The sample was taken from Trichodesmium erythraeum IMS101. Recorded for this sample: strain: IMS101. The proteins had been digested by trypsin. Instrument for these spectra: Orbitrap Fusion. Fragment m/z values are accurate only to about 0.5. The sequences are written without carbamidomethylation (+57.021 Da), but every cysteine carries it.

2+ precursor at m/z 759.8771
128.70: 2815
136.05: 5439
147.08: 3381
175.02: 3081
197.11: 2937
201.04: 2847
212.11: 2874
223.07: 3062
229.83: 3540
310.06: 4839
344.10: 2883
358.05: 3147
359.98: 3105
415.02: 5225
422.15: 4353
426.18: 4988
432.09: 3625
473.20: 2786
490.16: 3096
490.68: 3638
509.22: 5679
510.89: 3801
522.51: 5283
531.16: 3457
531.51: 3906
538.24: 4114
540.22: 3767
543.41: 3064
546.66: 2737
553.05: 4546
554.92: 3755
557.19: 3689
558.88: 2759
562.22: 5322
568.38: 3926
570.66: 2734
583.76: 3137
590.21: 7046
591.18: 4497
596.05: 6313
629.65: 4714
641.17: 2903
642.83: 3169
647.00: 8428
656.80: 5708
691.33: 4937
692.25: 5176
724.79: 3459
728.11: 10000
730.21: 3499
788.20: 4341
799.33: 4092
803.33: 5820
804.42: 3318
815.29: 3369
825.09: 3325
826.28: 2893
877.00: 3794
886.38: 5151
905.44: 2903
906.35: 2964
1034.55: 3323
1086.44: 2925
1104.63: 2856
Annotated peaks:
m/z 531.51: y_11++
m/z 147.08: y_1
m/z 804.42: y_8
m/z 344.10: b_4
m/z 212.11: b_3-NH3
m/z 201.04: a_3
Peptide: GGNDIISGGADSDIVK isolated at M+1
Probability correct: 0.30
Alternative assignments: (ac)-MQLSDSDLTNKPK, probability 0.15; VVDTLDNETVGNNK isolated at M+1, probability 0.10
More than one sequence is compatible with the scan.